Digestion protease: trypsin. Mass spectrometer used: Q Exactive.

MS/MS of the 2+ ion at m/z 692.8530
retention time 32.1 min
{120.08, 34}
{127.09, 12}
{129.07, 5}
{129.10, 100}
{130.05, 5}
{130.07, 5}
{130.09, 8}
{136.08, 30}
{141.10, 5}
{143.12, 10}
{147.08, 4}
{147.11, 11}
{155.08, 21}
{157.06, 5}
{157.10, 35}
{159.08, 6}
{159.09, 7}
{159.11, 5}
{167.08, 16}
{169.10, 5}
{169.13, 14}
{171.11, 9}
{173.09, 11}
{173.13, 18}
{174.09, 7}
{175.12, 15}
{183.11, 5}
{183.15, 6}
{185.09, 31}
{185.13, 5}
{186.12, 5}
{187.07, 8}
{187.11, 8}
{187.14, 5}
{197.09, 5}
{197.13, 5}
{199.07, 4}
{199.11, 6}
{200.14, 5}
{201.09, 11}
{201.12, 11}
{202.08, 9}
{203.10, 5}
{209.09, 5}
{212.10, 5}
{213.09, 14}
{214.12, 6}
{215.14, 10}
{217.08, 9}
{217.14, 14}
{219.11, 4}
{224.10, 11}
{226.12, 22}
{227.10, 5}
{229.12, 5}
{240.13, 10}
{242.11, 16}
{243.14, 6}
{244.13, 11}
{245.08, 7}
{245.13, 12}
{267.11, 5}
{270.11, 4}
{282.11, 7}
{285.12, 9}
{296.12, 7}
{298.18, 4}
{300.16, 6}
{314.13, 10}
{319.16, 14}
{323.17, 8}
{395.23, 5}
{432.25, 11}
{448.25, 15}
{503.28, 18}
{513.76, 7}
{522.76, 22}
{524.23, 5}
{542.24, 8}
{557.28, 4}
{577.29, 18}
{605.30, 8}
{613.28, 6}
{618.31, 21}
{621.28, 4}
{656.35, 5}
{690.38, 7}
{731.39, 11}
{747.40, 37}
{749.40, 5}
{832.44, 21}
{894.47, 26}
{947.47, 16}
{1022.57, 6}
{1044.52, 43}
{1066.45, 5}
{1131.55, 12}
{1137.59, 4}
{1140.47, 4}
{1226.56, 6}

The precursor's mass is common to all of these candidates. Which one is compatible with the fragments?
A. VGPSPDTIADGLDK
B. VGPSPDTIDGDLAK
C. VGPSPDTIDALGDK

Option C.

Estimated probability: 99%
Interpreted peaks: 129.10: a2 | 130.09: y1-NH3 | 147.11: y1 | 157.10: b2 | 224.10: int. GPS-H2O | 242.11: int. GPS | 244.13: y2-H2O | 296.12: int. PDT-H2O | 300.16: int. IDA | 314.13: int. PDT | 319.16: y3 | 323.17: b4-H2O | 432.25: y4 | 503.28: y5 | 513.76: y10-H2O^2+ | 522.76: y10^2+ | 542.24: int. PDTID | 557.28: y11-H2O^2+ | 613.28: int. PDTIDA | 618.31: y6 | 731.39: y7 | 832.44: y8 | 947.47: y9 | 1044.52: y10 | 1131.55: y11